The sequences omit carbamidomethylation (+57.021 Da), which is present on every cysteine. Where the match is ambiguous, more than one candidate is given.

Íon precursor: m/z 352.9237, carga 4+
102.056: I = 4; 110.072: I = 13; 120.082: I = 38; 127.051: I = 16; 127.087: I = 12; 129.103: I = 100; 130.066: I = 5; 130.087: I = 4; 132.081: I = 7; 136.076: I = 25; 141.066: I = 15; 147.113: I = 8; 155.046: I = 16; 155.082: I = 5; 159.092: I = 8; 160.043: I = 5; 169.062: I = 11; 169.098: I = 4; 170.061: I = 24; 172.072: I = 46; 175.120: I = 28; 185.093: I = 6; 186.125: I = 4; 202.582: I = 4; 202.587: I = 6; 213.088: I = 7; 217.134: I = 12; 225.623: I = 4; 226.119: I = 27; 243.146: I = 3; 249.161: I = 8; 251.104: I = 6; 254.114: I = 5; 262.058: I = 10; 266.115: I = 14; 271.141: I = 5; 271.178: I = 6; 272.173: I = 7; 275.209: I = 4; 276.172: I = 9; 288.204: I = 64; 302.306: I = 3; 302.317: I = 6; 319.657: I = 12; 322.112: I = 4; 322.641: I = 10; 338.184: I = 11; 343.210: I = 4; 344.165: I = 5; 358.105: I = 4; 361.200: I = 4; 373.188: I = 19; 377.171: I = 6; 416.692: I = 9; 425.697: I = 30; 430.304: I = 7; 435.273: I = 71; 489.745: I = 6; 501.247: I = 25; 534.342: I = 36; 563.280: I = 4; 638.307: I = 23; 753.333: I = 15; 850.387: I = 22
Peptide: EGPFKPDHYRY
Estimated confidence: confident
Precursor mass error: +6.1 ppm | Bonds covered: 7 of 10 | Protein's organism: Bos taurus | Measured neutral mass: 1407.666 Da
Peak labels:
102.056: I = 4 <a1>; 110.072: I = 13 <immonium H>; 120.082: I = 38 <immonium F>; 127.051: I = 16 <n/a>; 127.087: I = 12 <n/a>; 129.103: I = 100 <n/a>; 130.066: I = 5 <n/a>; 130.087: I = 4 <n/a>; 132.081: I = 7 <n/a>; 136.076: I = 25 <immonium Y>; 141.066: I = 15 <n/a>; 147.113: I = 8 <n/a>; 155.046: I = 16 <n/a>; 155.082: I = 5 <n/a>; 159.092: I = 8 <n/a>; 160.043: I = 5 <n/a>; 169.062: I = 11 <b2-H2O>; 169.098: I = 4 <n/a>; 170.061: I = 24 <n/a>; 172.072: I = 46 <n/a>; 175.120: I = 28 <n/a>; 185.093: I = 6 <n/a>; 186.125: I = 4 <n/a>; 202.582: I = 4 <n/a>; 202.587: I = 6 <n/a>; 213.088: I = 7 <n/a>; 217.134: I = 12 <n/a>; 225.623: I = 4 <n/a>; 226.119: I = 27 <n/a>; 243.146: I = 3 <n/a>; 249.161: I = 8 <n/a>; 251.104: I = 6 <n/a>; 254.114: I = 5 <n/a>; 262.058: I = 10 <n/a>; 266.115: I = 14 <b3-H2O>; 271.141: I = 5 <b5-H2O++>; 271.178: I = 6 <n/a>; 272.173: I = 7 <n/a>; 275.209: I = 4 <n/a>; 276.172: I = 9 <n/a>; 288.204: I = 64 <n/a>; 302.306: I = 3 <n/a>; 302.317: I = 6 <n/a>; 319.657: I = 12 <y4++>; 322.112: I = 4 <n/a>; 322.641: I = 10 <n/a>; 338.184: I = 11 <y2>; 343.210: I = 4 <n/a>; 344.165: I = 5 <n/a>; 358.105: I = 4 <n/a>; 361.200: I = 4 <n/a>; 373.188: I = 19 <n/a>; 377.171: I = 6 <y5++>; 416.692: I = 9 <y6-H2O++>; 425.697: I = 30 <y6++>; 430.304: I = 7 <n/a>; 435.273: I = 71 <n/a>; 489.745: I = 6 <y7++>; 501.247: I = 25 <y3>; 534.342: I = 36 <n/a>; 563.280: I = 4 <y8++>; 638.307: I = 23 <y4>; 753.333: I = 15 <y5>; 850.387: I = 22 <y6>

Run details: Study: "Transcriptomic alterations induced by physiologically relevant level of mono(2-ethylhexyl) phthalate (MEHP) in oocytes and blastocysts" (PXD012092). Sample from Bos taurus. Recorded for this sample: material: in vitro matured oocytes (pool of 200). Proteolytic enzyme: trypsin. Acquisition instrument: Q Exactive.